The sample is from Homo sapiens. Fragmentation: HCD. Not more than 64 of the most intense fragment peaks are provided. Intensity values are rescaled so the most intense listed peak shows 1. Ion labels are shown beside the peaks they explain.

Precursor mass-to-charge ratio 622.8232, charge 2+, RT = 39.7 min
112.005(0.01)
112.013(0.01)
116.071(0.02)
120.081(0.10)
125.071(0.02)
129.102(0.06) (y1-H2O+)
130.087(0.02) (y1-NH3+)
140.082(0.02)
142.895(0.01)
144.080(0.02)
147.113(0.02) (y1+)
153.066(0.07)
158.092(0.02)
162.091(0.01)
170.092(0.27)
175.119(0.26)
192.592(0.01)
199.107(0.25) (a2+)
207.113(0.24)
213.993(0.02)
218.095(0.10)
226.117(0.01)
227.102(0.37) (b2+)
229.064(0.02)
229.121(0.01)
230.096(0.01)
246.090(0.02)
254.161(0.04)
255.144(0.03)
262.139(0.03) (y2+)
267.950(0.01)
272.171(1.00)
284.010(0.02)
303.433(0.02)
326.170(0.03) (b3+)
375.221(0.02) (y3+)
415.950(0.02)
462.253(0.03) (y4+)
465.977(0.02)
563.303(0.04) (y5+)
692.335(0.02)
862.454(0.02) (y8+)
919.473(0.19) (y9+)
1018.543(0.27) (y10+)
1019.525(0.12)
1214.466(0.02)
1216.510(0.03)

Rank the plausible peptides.
PEVGGLETSLDK (99%)

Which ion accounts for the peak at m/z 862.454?
The peak at m/z 862.454 is assigned to y8+, which represents the last 8 residues (GLETSLDK), charge 1+.